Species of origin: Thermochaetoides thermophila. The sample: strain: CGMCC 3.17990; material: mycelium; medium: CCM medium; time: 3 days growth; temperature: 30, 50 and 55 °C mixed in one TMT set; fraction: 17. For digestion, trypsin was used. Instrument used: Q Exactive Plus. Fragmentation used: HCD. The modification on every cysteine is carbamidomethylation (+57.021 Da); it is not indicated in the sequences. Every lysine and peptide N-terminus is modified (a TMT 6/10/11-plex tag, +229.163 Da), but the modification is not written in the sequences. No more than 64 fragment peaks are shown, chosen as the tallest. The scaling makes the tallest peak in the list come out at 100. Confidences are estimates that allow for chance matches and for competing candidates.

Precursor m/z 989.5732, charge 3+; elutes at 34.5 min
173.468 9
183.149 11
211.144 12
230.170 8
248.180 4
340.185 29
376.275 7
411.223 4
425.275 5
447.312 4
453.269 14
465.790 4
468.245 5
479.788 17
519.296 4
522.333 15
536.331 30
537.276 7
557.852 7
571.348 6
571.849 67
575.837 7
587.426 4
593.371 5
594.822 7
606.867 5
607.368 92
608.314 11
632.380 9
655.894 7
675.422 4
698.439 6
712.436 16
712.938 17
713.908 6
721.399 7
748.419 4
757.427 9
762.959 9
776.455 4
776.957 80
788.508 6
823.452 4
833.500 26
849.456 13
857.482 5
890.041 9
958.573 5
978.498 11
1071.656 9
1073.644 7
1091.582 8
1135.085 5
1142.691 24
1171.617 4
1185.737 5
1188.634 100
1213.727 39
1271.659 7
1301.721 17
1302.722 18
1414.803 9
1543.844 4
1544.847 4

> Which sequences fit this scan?
KEQNLAAPLEILPLEQIAGFASR - high

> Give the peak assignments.
183.149 internal PL-CO | 211.144 internal PL | 230.170 cleaved tag | 340.185 internal PLE | 411.223 internal APLE | 453.269 internal PLEI | 468.245 internal PLEQ | 479.788 b4++ | 536.331 b5++ | 537.276 y5+ | 571.849 b6++ | 587.426 b1+ | 594.822 y11++ | 607.368 b7++ | 608.314 y6+ | 655.894 b8++ | 712.436 b9++ | 712.938 b9++ iso1 | 721.399 y7+ | 776.957 b10++ | 833.500 b11++ | 849.456 y8+ | 890.041 b12++ | 958.573 b4+ | 978.498 y9+ | 1071.656 b5+ | 1091.582 y10+ | 1142.691 b6+ | 1171.617 y11-NH3+ | 1185.737 a7+ | 1188.634 y11+ | 1213.727 b7+ | 1301.721 y12+ | 1302.722 y12+ iso1 | 1414.803 y13+ | 1543.844 y14+ | 1544.847 y14+ iso1